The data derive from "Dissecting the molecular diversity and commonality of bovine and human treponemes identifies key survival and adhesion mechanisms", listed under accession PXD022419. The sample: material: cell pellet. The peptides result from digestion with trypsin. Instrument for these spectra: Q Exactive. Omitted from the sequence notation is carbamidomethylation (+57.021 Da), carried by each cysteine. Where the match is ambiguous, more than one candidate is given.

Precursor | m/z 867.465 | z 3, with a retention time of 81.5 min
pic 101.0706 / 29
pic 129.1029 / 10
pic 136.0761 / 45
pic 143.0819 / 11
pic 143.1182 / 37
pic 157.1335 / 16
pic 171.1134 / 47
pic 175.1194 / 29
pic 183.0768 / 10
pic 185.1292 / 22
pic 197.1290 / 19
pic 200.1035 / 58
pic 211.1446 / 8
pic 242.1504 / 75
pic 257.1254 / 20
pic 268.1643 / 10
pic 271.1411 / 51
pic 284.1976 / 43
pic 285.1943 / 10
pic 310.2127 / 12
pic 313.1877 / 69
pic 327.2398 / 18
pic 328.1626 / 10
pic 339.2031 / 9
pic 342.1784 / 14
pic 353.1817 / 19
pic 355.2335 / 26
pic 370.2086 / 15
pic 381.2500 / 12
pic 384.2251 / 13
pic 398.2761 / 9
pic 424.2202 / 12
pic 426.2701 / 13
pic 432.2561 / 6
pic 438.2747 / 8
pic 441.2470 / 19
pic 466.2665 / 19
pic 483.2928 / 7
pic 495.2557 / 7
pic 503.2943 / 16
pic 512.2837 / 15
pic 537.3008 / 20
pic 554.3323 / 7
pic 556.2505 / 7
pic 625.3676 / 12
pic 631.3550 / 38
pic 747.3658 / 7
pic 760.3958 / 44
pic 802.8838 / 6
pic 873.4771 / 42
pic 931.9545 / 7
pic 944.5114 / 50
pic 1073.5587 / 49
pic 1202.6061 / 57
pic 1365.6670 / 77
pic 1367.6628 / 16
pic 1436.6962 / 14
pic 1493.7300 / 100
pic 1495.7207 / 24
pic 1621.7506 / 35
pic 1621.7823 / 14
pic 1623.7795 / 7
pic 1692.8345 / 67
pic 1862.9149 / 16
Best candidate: IGIAAQALGIAQGAYEEALEQAKER (very strong, 99%)
Formula: C113H186N32O38; Theoretical neutral mass: 2599.3606 Da; Intensity explained: 82%; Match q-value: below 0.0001; Source protein: Cyclohex-1-ene-1-carbonyl-CoA dehydrogenase (FUT82_13575, A0A0B7GZ80); Protein positions: 244-268; Order not fixed by the main ion series: I1-G2, G9-I10, K23-E24
Peak assignments: 101.0706: imm(Q), 136.0761: imm(Y), 143.0819: int AA, 143.1182: a2, 157.1335: int IA-CO, 171.1134: b2, 175.1194: y1, 185.1292: int IA, 200.1035: int AQ, 242.1504: int GIA, 257.1254: int AQG, 271.1411: int AAQ, 284.1976: b3, 313.1877: int QAL, 327.2398: a4, 328.1626: int AQGA, 342.1784: int AAQA, 355.2335: b4, 370.2086: int QALG, 384.2251: int IAAQ, 398.2761: a5, 426.2701: b5, 432.2561: y3, 503.2943: y4, 537.3008: b6-NH3, 554.3323: b6, 625.3676: b7, 631.3550: y5, 747.3658: y13^2+, 760.3958: y6, 802.8838: y14-NH3^2+, 873.4771: y7, 931.9545: y17^2+, 944.5114: y8, 1073.5587: y9, 1202.6061: y10, 1365.6670: y11, 1436.6962: y12, 1493.7300: y13, 1621.7823: y14, 1692.8345: y15, 1862.9149: y17